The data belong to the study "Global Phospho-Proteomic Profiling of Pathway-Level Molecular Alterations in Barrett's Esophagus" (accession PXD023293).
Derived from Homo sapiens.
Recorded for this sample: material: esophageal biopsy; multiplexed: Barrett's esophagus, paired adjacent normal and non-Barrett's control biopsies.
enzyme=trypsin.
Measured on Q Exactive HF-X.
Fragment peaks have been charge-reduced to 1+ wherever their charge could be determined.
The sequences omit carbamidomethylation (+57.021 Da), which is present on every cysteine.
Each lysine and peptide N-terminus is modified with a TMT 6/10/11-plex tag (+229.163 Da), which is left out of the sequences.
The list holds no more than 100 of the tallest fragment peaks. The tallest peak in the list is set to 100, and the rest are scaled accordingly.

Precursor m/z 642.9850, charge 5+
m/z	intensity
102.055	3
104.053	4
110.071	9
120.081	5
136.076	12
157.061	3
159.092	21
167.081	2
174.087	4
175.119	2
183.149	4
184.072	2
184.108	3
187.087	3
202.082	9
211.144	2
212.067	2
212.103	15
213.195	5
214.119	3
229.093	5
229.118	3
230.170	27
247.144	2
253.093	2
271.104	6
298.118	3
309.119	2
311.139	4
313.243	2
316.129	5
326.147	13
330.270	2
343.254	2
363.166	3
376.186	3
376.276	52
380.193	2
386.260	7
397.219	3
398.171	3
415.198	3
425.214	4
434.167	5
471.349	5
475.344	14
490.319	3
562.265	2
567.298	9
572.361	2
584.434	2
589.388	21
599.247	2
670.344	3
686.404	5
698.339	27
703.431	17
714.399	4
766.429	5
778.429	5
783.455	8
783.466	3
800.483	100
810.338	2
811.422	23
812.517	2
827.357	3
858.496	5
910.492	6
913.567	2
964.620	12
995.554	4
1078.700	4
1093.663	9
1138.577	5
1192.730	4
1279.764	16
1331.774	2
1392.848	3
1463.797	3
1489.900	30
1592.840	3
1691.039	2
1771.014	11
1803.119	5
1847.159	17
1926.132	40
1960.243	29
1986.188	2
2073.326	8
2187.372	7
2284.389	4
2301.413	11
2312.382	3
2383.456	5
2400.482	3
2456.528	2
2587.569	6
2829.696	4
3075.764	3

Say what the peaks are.
376.276 y1 | 964.620 y5 | 1093.663 y6 | 1192.730 y7 | 1279.764 y8 | 1392.848 y9 | 1489.900 y10 | 1847.159 y11 | 1960.243 y12 | 2073.326 y13 | 2187.372 y14 | 2301.413 y15 | 2400.482 y16 | 567.298 b3 | 698.339 b4 | 811.422 b5 | 910.492 b6 | 1138.577 b8 | 2284.389 y15-NH3 | 2383.456 y16-NH3 | 670.344 a4 | 584.434 int LLK | 102.055 E immonium | 104.053 M immonium | 136.076 Y immonium | 230.170 cleaved tag

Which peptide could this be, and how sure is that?
SYSMIVNNLLKPISVEGSSKK, 0.99